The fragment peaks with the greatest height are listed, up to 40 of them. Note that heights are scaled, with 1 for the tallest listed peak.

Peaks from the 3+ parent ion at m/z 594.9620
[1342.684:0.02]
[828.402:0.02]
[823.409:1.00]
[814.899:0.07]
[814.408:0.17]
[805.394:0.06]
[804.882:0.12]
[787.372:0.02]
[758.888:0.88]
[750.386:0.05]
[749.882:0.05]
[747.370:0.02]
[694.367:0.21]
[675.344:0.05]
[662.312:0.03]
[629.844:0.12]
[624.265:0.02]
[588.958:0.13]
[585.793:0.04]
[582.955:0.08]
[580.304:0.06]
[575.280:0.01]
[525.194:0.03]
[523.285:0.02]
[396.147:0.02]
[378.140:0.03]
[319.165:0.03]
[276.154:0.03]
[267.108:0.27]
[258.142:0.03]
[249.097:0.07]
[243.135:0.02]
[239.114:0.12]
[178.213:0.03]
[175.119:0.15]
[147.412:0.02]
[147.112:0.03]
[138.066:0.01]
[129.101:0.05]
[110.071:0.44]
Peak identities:
823.409	y14++
758.888	y13++
110.071	imm. H
267.108	b2
694.367	y12++
814.408	y7-NH3
175.119	y1
588.958	p-H2O+++
239.114	a2
629.844	y11++
804.882	b14++
814.899	y14-NH3++
249.097	b2-H2O
805.394	b14++ iso1
675.344	y6
750.386	y13-H2O++ iso1
749.882	y13-H2O++
378.140	b3-H2O
662.312	b11++
525.194	b4
396.147	b3
523.285	y9++
624.265	b5
747.370	b13++
Putative peptide: HEEEVNTLRSQLGDR, almost certain, 99%
Chemical formula: C72H119N25O28 | Theoretical neutral mass: 1781.8656 Da | Precursor mass error: -0.8 ppm | Share of listed intensity explained: 89% | Backbone bonds with an ion: 10 of 14 | Termini: one end was not made by the enzyme | Order taken from the database: T7-R9, S10-Q11, L12-G13

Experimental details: Recorded for this sample: run type: standard; material: synthetic tryptic peptide pool. Instrument: Orbitrap Fusion ETD, HCD. Source: synthetic peptides.